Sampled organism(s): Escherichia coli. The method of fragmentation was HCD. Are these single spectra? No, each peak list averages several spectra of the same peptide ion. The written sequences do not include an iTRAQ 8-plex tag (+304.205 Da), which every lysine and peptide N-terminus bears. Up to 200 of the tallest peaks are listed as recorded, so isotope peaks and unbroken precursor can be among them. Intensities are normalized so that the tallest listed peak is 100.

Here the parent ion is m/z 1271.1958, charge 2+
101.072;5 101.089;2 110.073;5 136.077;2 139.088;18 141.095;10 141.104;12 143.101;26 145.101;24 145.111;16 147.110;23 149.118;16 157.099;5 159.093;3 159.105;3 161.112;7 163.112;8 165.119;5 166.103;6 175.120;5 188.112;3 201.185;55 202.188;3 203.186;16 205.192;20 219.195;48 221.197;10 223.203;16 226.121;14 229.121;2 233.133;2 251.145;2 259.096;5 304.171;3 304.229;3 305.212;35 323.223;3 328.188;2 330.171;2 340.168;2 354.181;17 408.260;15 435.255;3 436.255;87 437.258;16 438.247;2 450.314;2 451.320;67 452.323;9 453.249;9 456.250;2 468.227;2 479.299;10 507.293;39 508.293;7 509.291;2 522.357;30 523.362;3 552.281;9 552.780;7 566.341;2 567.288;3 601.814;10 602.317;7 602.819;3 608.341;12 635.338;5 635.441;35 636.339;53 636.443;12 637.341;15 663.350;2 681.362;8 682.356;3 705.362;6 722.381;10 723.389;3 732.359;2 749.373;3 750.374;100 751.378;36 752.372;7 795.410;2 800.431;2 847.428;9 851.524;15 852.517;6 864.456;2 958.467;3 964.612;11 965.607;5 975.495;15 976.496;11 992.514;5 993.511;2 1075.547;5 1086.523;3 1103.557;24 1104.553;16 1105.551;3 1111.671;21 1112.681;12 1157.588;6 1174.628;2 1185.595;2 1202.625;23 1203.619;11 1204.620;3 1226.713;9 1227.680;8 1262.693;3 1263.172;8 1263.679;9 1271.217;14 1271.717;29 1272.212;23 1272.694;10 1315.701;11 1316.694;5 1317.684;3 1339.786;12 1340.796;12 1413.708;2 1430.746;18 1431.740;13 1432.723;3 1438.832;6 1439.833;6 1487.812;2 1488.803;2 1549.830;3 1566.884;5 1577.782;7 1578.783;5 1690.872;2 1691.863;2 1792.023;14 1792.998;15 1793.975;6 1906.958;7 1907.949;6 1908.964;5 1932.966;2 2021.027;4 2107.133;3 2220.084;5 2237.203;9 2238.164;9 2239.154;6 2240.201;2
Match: MAENPQQVLDFLTDLAK, confident
Modifications: only the fixed ones
Chemical formula: C99[13C]14H185N27[15N]2O34S
Matched intensity: 67%
Bonds covered: 15 of 16
From protein: Oligopeptidase A (prlC, P27298)
Position in protein: 287-303
Taxon: Escherichia coli
Order not fixed by the main ion series: T13-D14
Fragment assignments:
immonium Q	101.072
internal PQ	226.121
internal LD	229.121
cleaved tag	305.212
internal VLD	328.188
internal LTD	330.171
internal NPQ	340.168
internal PQQ	354.181
a1	408.260
b1	436.255
b1 13C	437.258
y1	451.320
y1 13C	452.323
internal PQQV	453.249
internal QVLD	456.250
internal NPQQ	468.227
a2	479.299
b2	507.293
b2 13C	508.293
b2 13C2	509.291
y2	522.357
y2 13C	523.362
a3	608.341
y3	635.441
b3	636.339
y3 13C	636.443
b3 13C	637.341
internal PQQVLD	681.362
internal PQQVLD 13C	682.356
a4	722.381
a4 13C	723.389
b4-H2O	732.359
b4	750.374
b4 13C	751.378
b4 13C2	752.372
b5	847.428
y5	851.524
y5 13C	852.517
b6-NH3	958.467
y6	964.612
y6 13C	965.607
b6	975.495
b6 13C	976.496
a7	1075.547
b7-NH3	1086.523
b7	1103.557
b7 13C	1104.553
b7 13C2	1105.551
y7	1111.671
y7 13C	1112.681
a8	1174.628
b8-NH3	1185.595
b8	1202.625
b8 13C	1203.619
b8 13C2	1204.620
y8	1226.713
p-NH3++	1262.693
p++	1271.217
p++ 13C	1271.717
p++ 13C2	1272.212
p++ 13C3	1272.694
b9	1315.701
b9 13C	1316.694
b9 13C2	1317.684
y9	1339.786
y9 13C	1340.796
b10-NH3	1413.708
b10	1430.746
b10 13C	1431.740
b10 13C2	1432.723
y10	1438.832
y10 13C	1439.833
y11	1566.884
b11	1577.782
b11 13C	1578.783
b12	1690.872
b12 13C	1691.863
y13	1792.023
y13 13C	1792.998
y13 13C2	1793.975
b14	1906.958
b14 13C	1907.949
b14 13C2	1908.964